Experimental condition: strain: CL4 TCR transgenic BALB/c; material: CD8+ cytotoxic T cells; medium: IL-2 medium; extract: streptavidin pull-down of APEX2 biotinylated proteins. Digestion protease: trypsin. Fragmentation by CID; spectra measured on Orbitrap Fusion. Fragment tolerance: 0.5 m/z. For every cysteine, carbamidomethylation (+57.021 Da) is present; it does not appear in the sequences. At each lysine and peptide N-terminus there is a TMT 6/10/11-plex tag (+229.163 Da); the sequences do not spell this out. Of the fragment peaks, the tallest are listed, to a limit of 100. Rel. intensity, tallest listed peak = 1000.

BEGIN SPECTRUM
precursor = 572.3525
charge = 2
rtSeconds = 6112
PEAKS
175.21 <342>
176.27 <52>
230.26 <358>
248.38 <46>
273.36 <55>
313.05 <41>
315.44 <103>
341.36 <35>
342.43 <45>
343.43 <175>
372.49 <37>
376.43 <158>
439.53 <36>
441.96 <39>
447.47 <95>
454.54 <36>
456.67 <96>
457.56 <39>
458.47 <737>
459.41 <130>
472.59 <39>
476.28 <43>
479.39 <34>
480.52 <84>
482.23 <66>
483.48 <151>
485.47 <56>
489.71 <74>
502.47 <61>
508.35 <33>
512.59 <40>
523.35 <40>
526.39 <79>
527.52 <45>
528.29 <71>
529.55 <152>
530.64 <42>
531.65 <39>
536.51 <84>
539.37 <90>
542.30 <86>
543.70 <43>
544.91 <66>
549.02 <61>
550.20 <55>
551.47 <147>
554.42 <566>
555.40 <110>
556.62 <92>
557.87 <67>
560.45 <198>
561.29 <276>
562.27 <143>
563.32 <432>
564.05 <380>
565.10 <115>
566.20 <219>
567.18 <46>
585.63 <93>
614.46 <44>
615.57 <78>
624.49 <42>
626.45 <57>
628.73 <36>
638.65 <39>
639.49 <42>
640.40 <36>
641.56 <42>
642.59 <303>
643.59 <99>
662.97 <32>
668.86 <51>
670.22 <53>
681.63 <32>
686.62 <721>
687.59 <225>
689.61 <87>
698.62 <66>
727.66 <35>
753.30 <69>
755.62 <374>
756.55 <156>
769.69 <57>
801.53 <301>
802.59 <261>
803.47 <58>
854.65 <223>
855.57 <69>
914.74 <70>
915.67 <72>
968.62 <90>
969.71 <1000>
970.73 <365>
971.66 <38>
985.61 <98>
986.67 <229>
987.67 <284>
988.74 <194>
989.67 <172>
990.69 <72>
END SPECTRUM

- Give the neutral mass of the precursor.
  (m/z − 1.00728) × 2 = 1142.690 Da.

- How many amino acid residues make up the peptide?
  8 residues in total.

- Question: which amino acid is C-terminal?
  Arginine [R].

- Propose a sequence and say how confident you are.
  * LDALVLDR | 95%

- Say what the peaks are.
  175.21 is y1, 315.44 is a1, 343.43 is b1, 458.47 is b2, 459.41 is b2 13C, 502.47 is y4, 529.55 is b3, 530.64 is b3 13C, 563.32 is precursor-H2O++, 615.57 is y5, 624.49 is b4-H2O, 642.59 is b4, 643.59 is b4 13C, 686.62 is y6, 687.59 is y6 13C, 801.53 is y7, 854.65 is b6, 855.57 is b6 13C, 969.71 is b7, 970.73 is b7 13C

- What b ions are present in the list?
  b1, b2, b3, b4, b6 and b7.

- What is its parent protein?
  Transient receptor potential cation channel subfamily M member 1 (Trpm1, Q2TV84), residues 511 to 518; the same sequence is also encoded elsewhere (other genes: 1).